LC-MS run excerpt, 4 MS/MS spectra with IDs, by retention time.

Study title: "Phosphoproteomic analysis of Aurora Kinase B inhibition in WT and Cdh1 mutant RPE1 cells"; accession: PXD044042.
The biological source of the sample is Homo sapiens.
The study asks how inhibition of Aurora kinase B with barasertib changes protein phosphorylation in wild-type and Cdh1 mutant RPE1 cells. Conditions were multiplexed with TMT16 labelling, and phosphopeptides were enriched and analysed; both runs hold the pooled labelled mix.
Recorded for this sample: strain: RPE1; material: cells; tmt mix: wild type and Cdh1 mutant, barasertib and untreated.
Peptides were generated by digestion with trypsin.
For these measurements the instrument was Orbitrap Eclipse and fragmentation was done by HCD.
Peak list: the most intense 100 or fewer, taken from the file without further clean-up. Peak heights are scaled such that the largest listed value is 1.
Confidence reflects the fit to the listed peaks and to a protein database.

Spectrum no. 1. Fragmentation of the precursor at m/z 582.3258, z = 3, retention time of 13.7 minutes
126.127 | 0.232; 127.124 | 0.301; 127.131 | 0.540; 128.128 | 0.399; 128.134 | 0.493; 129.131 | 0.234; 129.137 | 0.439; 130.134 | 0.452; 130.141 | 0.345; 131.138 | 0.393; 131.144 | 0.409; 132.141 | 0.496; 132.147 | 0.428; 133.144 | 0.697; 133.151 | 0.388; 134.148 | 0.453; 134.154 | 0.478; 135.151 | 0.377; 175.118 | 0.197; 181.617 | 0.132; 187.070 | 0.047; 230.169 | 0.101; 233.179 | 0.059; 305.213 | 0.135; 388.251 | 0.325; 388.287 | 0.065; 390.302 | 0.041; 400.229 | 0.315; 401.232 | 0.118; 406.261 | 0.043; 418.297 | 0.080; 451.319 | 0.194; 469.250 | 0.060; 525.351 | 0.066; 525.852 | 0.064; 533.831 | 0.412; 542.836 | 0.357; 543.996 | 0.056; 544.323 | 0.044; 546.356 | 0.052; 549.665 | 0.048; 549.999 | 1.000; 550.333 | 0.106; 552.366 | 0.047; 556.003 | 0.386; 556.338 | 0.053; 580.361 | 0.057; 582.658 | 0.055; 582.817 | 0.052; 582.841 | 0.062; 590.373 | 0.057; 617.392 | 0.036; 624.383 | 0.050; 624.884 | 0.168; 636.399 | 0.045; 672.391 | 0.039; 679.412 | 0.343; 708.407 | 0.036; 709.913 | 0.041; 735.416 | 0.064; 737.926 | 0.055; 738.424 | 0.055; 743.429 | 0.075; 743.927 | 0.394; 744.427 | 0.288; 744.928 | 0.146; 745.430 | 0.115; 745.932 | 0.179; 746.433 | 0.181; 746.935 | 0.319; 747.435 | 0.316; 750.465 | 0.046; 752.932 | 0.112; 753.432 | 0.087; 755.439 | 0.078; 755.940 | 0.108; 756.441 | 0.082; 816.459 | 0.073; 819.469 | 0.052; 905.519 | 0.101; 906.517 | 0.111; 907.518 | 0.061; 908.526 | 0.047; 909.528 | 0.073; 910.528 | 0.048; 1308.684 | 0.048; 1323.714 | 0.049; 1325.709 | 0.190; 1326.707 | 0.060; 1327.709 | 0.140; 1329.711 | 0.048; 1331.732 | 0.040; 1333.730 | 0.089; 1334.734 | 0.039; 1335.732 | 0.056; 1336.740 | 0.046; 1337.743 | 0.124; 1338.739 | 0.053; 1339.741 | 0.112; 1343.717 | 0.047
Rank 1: (+304.21)-LQAK(+304.21)ES(+79.97)PQR
Confidence: probable, 90%
Close rivals: none in contention
Calculated mass: 1743.9530 Da
Fragment ions:
tag reporter	133.144
tag reporter	127.131
tag reporter	132.141
tag reporter	128.134
tag reporter	134.154
tag reporter	134.148
tag reporter	130.134
tag reporter	129.137
tag reporter	132.147
tag reporter	131.144
tag reporter	128.128
tag reporter	131.138
tag reporter	133.151
tag reporter	135.151
tag reporter	130.141
y3	400.229
tag reporter	127.124
tag reporter	129.131
tag reporter	126.127
y1	175.118
tag ion	305.213
y3 M+1	401.232
b1	418.297
b4 2+	525.351
b4 2+ M+1	525.852
y4-H3PO4	469.250
b2	546.356
b6-H3PO4 2+	624.383
prec-H3PO4 3+	549.665
a1	390.302
b3	617.392

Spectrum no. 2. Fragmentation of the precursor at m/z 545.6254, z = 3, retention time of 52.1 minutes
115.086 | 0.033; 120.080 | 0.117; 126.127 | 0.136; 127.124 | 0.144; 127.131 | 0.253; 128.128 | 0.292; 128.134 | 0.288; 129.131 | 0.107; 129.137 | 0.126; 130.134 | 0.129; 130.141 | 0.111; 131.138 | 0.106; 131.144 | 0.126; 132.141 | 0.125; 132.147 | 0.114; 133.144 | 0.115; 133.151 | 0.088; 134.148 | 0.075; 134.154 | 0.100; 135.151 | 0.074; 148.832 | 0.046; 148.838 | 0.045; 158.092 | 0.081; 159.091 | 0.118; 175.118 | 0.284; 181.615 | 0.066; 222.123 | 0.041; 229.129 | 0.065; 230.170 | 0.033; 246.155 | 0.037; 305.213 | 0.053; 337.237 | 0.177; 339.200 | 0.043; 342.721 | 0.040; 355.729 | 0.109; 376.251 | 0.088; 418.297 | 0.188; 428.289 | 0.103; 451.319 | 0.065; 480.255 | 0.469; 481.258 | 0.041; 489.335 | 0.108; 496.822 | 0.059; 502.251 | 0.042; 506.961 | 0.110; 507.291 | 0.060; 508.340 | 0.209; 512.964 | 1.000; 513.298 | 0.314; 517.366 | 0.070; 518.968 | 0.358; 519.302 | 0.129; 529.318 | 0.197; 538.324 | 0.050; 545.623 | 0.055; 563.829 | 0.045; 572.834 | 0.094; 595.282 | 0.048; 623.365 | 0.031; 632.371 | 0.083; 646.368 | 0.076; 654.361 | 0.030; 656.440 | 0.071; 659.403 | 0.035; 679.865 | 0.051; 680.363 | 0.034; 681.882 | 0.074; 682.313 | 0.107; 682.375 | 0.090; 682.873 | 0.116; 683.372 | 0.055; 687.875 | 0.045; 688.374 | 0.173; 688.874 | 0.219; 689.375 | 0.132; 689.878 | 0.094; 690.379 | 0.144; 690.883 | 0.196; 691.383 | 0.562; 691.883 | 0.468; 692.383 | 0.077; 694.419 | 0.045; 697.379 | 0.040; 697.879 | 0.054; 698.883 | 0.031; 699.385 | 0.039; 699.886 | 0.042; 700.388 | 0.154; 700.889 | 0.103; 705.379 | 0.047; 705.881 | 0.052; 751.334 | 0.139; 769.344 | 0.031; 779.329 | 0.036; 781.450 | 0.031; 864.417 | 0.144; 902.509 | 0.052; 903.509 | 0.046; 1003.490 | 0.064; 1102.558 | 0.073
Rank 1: (+304.21)-LVRLS(+79.97)SDSFAR
Confidence: secure, 98%
Close rivals: none in contention
Calculated mass: 1633.8514 Da
Fragment ions:
prec-H3PO4 3+	512.964
y4	480.255
prec-H3PO4 3+ M+1	513.298
tag reporter	128.128
tag reporter	128.134
y1	175.118
tag reporter	127.131
b7-H3PO4 2+	529.318
b1	418.297
b3 2+	337.237
y8-H3PO4	864.417
tag reporter	127.124
y7-H3PO4	751.334
tag reporter	126.127
tag reporter	130.134
tag reporter	129.137
tag reporter	131.144
tag reporter	132.141
imm F	120.080
tag reporter	133.144
tag reporter	132.147
tag reporter	130.141
y6	682.313
tag reporter	129.131
tag reporter	131.138
b5-H3PO4 2+	428.289
tag reporter	134.154
b8-H3PO4 2+	572.834
tag reporter	133.151
y1-NH3	158.092
b9-H3PO4 2+	646.368
tag reporter	134.148
b10-H3PO4 2+	681.882
tag reporter	135.151
b3-NH3	656.440
b2	517.366
y2-NH3	229.129
prec 3+	545.623
tag ion	305.213
y5	595.282
y4 M+1	481.258
y2	246.155

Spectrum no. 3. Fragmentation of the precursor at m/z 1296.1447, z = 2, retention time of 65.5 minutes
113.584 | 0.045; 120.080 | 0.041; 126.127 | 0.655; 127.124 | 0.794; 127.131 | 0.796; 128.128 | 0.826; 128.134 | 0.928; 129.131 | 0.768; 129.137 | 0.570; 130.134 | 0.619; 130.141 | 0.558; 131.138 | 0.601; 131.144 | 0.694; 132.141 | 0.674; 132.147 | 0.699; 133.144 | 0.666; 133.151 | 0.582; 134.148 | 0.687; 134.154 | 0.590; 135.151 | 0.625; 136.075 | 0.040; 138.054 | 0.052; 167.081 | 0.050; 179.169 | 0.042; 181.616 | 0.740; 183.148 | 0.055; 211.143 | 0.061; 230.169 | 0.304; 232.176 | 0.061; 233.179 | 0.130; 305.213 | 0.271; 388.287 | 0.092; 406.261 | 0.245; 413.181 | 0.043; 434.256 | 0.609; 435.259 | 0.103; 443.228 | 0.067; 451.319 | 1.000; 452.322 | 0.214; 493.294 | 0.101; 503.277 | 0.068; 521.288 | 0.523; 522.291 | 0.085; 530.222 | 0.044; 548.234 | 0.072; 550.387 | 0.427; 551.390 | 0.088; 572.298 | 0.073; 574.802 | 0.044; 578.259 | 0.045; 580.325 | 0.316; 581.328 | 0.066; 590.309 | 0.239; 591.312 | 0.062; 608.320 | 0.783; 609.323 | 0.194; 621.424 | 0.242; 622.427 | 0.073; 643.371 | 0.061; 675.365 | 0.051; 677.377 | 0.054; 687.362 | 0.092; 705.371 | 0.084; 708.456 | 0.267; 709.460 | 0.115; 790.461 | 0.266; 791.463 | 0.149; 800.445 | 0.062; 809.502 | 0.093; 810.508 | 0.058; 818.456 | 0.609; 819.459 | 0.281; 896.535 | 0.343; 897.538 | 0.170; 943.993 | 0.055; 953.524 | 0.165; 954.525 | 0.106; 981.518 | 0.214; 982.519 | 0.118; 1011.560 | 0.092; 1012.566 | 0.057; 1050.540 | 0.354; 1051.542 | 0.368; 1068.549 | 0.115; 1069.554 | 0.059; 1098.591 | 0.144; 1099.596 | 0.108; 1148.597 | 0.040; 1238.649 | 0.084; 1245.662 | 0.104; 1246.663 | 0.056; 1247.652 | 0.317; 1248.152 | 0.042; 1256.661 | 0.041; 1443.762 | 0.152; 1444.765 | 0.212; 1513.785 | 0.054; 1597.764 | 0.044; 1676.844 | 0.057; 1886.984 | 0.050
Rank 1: (+304.21)-ESSPLYS(+79.97)PTFSDSTSAVK(+304.21)
Confidence: secure, 98%
Close rivals: none in contention
Calculated mass: 2590.2701 Da
Fragment ions:
y1	451.319
tag reporter	128.134
tag reporter	128.128
tag reporter	127.131
tag reporter	127.124
b3	608.320
tag reporter	129.131
tag reporter	132.147
tag reporter	131.144
tag reporter	134.148
tag reporter	132.141
tag reporter	133.144
tag reporter	126.127
tag reporter	135.151
tag reporter	130.134
b1	434.256
b5	818.456
tag reporter	131.138
tag reporter	134.154
tag reporter	133.151
tag reporter	129.137
tag reporter	130.141
b2	521.288
y2	550.387
b7-H3PO4 M+1	1051.542
b7-H3PO4	1050.540
y6	896.535
a3	580.325
b5 M+1	819.459
tag ion	305.213
y4	708.456
a5	790.461
a1	406.261
y3	621.424
b3-H2O	590.309
b6	981.518
y1 M+1	452.322
y11 M+1	1444.765
b3 M+1	609.323
y6 M+1	897.538
a6	953.524
y11	1443.762
a5 M+1	791.463
y8	1098.591
b6 M+1	982.519
y4 M+1	709.460
y8 M+1	1099.596
a6 M+1	954.525
y9	1245.662
b1 M+1	435.259
a2	493.294
y5	809.502
b4-H2O	687.362
y7	1011.560
y2 M+1	551.390
b2 M+1	522.291
b4	705.371
y3 M+1	622.427
internal PTFSD	548.234
b2-H2O	503.277
a3 M+1	581.328
b3-H2O M+1	591.312
b5-H2O	800.445
internal PL	211.143
y5 M+1	810.508
y7 M+1	1012.566
y9 M+1	1246.663
internal PL-CO	183.148
a4	677.377
b12-H3PO4	1597.764
imm F	120.080
imm Y	136.075

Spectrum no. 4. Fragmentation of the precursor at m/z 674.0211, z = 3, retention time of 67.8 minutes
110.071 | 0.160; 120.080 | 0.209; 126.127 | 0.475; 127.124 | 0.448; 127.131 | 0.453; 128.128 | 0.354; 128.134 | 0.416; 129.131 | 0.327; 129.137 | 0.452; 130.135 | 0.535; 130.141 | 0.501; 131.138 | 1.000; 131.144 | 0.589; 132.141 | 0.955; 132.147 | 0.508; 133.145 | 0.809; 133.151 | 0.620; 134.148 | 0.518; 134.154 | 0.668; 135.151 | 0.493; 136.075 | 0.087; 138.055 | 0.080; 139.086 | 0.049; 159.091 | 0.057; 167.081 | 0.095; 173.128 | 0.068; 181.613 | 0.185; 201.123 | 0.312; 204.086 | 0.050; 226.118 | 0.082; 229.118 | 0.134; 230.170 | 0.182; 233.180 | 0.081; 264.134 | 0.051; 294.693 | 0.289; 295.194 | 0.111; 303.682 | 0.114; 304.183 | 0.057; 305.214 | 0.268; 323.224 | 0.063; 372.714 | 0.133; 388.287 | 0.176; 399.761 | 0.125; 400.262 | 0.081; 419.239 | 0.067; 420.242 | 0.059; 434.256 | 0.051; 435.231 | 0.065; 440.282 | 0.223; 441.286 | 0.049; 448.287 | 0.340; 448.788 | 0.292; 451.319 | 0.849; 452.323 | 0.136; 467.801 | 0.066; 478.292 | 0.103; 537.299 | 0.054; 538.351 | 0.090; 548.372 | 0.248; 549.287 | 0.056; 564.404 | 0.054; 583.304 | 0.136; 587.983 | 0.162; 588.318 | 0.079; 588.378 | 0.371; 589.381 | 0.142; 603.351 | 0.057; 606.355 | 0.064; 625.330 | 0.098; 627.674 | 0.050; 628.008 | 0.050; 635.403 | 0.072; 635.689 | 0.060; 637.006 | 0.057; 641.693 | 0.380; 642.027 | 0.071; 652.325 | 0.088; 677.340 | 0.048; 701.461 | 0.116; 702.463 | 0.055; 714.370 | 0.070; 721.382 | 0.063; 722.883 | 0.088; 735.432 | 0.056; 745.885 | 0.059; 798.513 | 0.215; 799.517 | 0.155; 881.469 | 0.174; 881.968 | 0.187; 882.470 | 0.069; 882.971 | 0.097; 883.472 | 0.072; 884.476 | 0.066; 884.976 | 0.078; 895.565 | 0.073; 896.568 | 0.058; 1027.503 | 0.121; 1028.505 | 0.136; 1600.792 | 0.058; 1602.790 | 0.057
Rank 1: (+304.21)-DLFDYS(+79.97)PPLHK(+304.21)
Confidence: secure, 99%
Close rivals: none in contention
Calculated mass: 2019.0364 Da
Fragment ions:
tag reporter	131.138
tag reporter	132.141
y1	451.319
tag reporter	133.145
tag reporter	134.154
tag reporter	133.151
tag reporter	131.144
tag reporter	130.135
tag reporter	134.148
tag reporter	132.147
tag reporter	130.141
tag reporter	135.151
tag reporter	126.127
tag reporter	127.131
tag reporter	129.137
tag reporter	127.124
tag reporter	128.134
y2	588.378
tag reporter	128.128
y5 2+	448.287
tag reporter	129.131
y5 2+ M+1	448.788
y2 2+	294.693
tag ion	305.214
y4	798.513
imm F	120.080
imm H	110.071
y4 M+1	799.517
y2 M+1	589.381
y1 M+1	452.323
b6-H3PO4 M+1	1028.505
y4 2+	399.761
b6-H3PO4	1027.503
y3	701.461
y2 2+ M+1	295.194
imm Y	136.075
y4 2+ M+1	400.262
y5	895.565
y5 M+1	896.568
y3 M+1	702.463